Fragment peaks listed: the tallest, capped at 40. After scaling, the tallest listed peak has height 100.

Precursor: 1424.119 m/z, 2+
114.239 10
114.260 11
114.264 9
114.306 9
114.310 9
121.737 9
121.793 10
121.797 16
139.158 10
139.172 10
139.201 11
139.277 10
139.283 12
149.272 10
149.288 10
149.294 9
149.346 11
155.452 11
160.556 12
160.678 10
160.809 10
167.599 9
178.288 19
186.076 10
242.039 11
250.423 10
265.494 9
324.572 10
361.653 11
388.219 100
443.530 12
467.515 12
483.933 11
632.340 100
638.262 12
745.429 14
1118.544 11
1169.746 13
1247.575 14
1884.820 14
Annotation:
388.22,y4
632.34,y6 +PF
745.43,y7 +I
1118.54,y10 +EDE
1247.58,y11 +E
Potential peptides: {"QVSSYYGGEQEDWAEEDEIPFPGSK": "60%", "something else": "40%"}
Measured neutral mass: 2846.223 Da

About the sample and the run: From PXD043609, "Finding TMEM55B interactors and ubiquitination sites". Taxonomy: Homo sapiens. Experimental condition: strain: U2OS; material: cells; genotype: overexpression of TMEM55B-GFP; extract: GFP immunoprecipitation, gel bands. Enzymatic digestion was performed using trypsin. MS/MS on Orbitrap Fusion Lumos, fragmentation by HCD.